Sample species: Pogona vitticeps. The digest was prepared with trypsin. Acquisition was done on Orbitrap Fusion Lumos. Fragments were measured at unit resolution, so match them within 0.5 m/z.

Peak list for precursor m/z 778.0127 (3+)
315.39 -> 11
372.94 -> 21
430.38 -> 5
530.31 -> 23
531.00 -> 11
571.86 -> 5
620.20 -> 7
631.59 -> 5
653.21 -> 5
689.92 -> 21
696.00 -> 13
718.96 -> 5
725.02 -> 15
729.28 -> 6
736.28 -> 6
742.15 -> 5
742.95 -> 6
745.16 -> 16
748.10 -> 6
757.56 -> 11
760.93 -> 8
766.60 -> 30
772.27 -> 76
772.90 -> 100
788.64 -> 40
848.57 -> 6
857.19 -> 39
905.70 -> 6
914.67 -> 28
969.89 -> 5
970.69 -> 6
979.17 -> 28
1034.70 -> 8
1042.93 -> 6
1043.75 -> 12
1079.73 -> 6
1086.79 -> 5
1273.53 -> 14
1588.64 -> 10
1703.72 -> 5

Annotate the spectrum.
ion	m/z
precursor-18^3	772.27
y14^2	788.64
y15^2	857.19
y17^2	979.17
y16^2	914.67
y9^2	530.31
y18-18^3	689.92
y6^2	372.94
y13^2	745.16
y19^3	725.02
b11	1273.53
y18^3	696.00
b6	757.56
y5^2	315.39
b14	1588.64
b5	620.20
y16-18^2	905.70
y18^2	1042.93
a6	729.28
b19^2	1079.73
b15	1703.72
y17^3	653.21
y19^2	1086.79
y15^3	571.86
y7^2	430.38
y11^2	631.59

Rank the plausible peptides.
C(+57.02)SQEDHSLNSDAEDDRKIGR
Confidence: 99%